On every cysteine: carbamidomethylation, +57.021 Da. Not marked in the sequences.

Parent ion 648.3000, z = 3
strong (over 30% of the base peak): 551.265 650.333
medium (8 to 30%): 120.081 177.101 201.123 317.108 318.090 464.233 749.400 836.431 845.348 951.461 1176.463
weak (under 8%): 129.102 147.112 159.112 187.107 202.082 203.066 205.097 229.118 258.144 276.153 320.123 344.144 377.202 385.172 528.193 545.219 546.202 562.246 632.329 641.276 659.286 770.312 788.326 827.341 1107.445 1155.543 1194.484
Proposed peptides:
* SN[Deamidated]DIDLEGFDSVVSSTEK (prob. 90%)
Modified residues: deamidation on N2; Molecular formula: C81H127N19O36; Share of listed intensity explained: 93%; Protein: SH3 domain-containing kinase-binding protein 1 (SH3KBP1, Q96B97); Protein positions: 458-475; Protein's organism: Homo sapiens; Precursor neutral mass: 1941.878 Da; Order taken from the database: S1-N2, I4-D5
Labelled peaks:
m/z 120.081: immonium F
m/z 129.102: y1-H2O
m/z 147.112: y1
m/z 159.112: int SV-CO
m/z 177.101: int GF-CO
m/z 187.107: int SV
m/z 201.123: int DI-CO
m/z 203.066: b2
m/z 205.097: int GF
m/z 229.118: int DI
m/z 258.144: y2-H2O
m/z 276.153: y2
m/z 318.090: b3
m/z 320.123: int GFD
m/z 344.144: int N[Deamidated]DI
m/z 377.202: y3
m/z 464.233: y4
m/z 528.193: b5-H2O
m/z 546.202: b5
m/z 551.265: y5
m/z 632.329: y6-H2O
m/z 641.276: b6-H2O
m/z 650.333: y6
m/z 659.286: b6
m/z 749.400: y7
m/z 770.312: b7-H2O
m/z 788.326: b7
m/z 827.341: b8-H2O
m/z 836.431: y8
m/z 845.348: b8
m/z 951.461: y9
m/z 1107.445: b10
m/z 1155.543: y11
m/z 1176.463: b11-H2O
m/z 1194.484: b11

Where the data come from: The sample is from Homo sapiens. Proteins were cut into peptides with trypsin. Ions fragmented via HCD.